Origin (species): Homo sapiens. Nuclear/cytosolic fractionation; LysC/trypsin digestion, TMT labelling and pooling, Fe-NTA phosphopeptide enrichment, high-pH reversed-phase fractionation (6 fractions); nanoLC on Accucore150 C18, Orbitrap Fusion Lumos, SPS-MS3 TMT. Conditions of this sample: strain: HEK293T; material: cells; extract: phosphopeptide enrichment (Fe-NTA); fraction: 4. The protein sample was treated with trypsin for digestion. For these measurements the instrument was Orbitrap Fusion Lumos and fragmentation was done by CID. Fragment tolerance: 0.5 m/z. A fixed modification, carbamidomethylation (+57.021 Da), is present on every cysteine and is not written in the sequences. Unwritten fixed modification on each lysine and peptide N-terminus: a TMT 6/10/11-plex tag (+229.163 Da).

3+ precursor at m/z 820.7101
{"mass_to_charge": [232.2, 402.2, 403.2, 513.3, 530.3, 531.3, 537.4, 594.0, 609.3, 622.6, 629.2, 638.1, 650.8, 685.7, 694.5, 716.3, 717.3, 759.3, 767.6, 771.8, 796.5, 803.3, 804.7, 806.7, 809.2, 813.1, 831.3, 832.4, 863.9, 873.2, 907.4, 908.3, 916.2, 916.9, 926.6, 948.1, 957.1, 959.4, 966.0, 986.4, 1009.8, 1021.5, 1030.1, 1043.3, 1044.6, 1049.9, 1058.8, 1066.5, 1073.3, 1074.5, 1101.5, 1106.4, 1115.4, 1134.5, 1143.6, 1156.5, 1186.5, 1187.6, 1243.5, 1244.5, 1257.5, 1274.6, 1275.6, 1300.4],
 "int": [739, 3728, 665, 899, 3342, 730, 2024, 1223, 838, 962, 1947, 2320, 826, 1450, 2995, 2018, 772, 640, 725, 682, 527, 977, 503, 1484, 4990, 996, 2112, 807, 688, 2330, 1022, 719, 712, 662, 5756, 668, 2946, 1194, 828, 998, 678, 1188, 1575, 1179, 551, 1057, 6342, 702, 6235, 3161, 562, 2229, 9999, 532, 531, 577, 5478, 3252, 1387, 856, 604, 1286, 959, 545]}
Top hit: GS(+79.97)DDELFLGGSNQDSVQGLGR (0.99)
Formula: C96[13C]4H160N28[15N]O41P
Precursor error: -3.4 ppm
Matched intensity: 74%
Protein match: Hypermethylated in cancer 2 protein (HIC2, Q96JB3)
Residues: 196-216
Taxon: Homo sapiens
Precursor neutral mass: 2459.108 Da
Matched peaks:
232.2  y2+
402.2  y4+
403.2  y4+ isotope
513.3  y5-NH3+
530.3  y5+
531.3  y5+ isotope
537.4  y10++
609.3  y12++
629.2  y6+
638.1  y13++
650.8  b10++
694.5  y14++ or b11++
716.3  y7+
717.3  y7+ isotope
813.1  b5+
831.3  y8+
832.4  y8+ isotope
863.9  b14-H2O++
873.2  b14++
907.4  b15-H2O++
916.2  b15++
957.1  b16-H2O++
959.4  y9+
966.0  b16++
1030.1  b17++
1049.9  b18-H2O++ or b18-NH3++
1058.8  b18++
1073.3  b7+
1074.5  b7+ isotope
1106.4  b19-H2O++ or b19-NH3++
1115.4  b19++
1134.5  b20-H2O++
1186.5  b8+
1187.6  b8+ isotope
1243.5  b9+
1244.5  b9+ isotope
1257.5  y13-NH3+
1274.6  y13+
1275.6  y13+ isotope
1300.4  b10+